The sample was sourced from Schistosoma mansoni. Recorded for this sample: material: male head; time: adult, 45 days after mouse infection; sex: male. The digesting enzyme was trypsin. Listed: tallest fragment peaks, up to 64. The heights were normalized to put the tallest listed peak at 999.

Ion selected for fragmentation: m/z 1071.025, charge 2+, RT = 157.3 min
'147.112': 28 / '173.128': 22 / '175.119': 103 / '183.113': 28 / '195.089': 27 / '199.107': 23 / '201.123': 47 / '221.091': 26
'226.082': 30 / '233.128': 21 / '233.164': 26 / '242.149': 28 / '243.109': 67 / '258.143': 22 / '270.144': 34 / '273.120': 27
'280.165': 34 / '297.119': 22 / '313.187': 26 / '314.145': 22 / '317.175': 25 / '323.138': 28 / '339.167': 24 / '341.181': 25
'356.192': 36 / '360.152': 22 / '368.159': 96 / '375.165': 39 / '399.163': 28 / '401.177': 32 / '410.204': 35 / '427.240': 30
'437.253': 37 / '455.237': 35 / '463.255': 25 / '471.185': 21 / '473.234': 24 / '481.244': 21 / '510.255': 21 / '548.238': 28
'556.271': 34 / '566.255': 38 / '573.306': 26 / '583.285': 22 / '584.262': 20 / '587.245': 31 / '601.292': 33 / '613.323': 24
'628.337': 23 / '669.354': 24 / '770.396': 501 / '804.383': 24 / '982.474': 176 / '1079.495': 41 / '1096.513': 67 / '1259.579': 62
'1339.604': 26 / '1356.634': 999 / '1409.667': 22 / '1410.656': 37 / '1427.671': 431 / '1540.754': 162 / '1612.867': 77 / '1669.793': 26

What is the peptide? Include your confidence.
- LSSANQLAPYNPDWFYVR (99%)

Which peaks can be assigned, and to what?
- a(2), 173.128
- y(1), 175.119
- b(2)-H2O, 183.113
- b(2), 201.123
- internal QL, 242.149
- internal NQ, 243.109
- b(3)-H2O, 270.144
- internal SAN, 273.120
- internal QLA, 313.187
- internal ANQ, 314.145
- b(4)-H2O, 341.181
- internal NQL, 356.192
- internal SSAN, 360.152
- internal PYN, 375.165
- internal PDW, 399.163
- internal SANQ, 401.177
- internal FYV, 410.204
- y(3), 437.253
- b(5), 473.234
- b(6)-H2O, 583.285
- b(6)-NH3, 584.262
- internal PYNPD, 587.245
- b(6), 601.292
- y(5), 770.396
- y(7), 982.474
- y(8)-NH3, 1079.495
- y(8), 1096.513
- y(9), 1259.579
- y(10)-NH3, 1339.604
- y(10), 1356.634
- y(11)-H2O, 1409.667
- y(11)-NH3, 1410.656
- y(11), 1427.671
- y(12), 1540.754

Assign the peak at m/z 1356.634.
That's y(10) at m/z 1356.634, in other words the last 10 residues (PYNPDWFYVR), charge 1+.

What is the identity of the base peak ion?
The peak at m/z 1356.634 is y(10): the last 10 residues (PYNPDWFYVR), charge 1+.

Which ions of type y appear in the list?
y1, y3, y5, y7, y8, y9, y10, y11 and y12.